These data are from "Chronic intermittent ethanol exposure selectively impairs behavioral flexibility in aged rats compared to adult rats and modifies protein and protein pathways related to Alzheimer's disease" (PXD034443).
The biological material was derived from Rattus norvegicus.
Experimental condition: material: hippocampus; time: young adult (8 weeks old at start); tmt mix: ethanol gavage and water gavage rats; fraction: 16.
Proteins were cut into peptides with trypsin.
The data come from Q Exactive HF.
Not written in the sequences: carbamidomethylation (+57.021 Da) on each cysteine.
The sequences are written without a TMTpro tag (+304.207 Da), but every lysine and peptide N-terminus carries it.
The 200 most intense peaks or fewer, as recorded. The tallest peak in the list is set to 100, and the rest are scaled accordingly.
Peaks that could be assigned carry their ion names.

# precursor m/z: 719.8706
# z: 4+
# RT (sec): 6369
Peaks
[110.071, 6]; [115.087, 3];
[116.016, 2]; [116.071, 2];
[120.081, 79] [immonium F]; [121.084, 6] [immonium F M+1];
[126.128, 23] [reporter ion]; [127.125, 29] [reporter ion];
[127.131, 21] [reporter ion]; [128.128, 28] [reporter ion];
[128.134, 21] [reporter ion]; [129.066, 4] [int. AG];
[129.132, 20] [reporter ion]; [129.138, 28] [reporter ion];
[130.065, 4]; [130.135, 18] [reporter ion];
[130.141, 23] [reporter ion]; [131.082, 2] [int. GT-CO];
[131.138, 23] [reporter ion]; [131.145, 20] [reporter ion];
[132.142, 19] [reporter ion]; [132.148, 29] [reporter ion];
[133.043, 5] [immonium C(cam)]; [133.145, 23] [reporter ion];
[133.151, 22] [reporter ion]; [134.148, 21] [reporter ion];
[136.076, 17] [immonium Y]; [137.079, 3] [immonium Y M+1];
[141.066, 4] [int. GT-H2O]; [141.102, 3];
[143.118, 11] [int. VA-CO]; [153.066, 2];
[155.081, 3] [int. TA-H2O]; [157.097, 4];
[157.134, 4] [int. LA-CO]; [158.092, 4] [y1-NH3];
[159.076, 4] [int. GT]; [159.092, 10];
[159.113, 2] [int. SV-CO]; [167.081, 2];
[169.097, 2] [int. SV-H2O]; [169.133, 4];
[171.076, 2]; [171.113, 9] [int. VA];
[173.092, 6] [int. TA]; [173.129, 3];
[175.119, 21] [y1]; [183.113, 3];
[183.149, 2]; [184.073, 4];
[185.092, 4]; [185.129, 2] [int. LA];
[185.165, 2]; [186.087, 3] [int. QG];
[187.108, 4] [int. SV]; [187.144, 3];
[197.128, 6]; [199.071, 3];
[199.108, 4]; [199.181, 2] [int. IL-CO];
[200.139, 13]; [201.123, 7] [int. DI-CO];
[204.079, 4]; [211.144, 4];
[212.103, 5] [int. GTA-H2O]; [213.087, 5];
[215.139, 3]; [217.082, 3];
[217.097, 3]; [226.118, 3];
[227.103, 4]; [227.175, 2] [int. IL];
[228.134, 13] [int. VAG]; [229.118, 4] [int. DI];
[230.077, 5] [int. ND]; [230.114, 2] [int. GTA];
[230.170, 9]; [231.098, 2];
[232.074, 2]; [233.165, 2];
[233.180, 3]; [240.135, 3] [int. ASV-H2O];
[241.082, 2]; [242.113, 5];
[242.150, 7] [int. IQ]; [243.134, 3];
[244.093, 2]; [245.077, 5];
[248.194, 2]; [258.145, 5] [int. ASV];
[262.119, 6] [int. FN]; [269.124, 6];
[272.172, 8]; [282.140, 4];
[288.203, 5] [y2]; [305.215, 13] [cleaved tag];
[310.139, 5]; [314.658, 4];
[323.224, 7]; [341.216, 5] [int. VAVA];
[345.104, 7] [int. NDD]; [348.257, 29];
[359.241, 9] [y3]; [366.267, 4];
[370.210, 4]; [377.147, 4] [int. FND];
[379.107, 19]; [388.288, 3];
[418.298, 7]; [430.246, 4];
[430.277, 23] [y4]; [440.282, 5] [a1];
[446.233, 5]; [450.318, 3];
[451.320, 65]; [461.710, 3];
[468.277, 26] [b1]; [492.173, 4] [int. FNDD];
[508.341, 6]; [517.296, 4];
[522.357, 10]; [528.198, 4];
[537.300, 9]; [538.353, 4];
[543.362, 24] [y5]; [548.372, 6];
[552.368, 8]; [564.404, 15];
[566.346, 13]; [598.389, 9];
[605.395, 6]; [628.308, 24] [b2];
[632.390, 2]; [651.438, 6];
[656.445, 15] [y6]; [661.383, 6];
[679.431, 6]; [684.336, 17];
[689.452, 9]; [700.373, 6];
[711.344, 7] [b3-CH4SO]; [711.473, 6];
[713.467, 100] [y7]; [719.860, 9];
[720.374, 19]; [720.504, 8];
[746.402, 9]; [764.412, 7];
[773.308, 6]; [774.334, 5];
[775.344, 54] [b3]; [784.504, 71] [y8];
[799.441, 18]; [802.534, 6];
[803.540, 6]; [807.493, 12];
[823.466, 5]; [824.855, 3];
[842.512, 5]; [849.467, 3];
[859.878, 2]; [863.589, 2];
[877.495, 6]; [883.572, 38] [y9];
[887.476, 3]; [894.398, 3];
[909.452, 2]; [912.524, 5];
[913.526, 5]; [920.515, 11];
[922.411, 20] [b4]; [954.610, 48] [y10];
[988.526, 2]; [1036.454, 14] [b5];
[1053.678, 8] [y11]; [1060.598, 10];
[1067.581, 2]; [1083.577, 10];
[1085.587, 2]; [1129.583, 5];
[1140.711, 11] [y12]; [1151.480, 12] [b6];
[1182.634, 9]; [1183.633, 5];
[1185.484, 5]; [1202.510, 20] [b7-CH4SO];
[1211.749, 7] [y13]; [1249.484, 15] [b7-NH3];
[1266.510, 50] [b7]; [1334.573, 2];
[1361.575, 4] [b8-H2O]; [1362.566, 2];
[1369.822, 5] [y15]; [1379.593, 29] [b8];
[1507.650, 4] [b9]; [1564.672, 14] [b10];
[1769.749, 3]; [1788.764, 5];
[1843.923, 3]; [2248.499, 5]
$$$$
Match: YCM[Oxidation]FNDDIQGTASVAVAGILAALR (0.99)
PTMs: oxidation on M3
Elemental formula: C119[13C]7H203N31[15N]2O39S2
Calculated mass: 2875.4533 Da
Mass error: +0.0 ppm
Intensity explained: 65%
Backbone bonds with an ion: 23 of 23
From protein: Malic enzyme (Me3, A0A0G2K4C6)
Protein positions: 352-375
Order taken from the database: none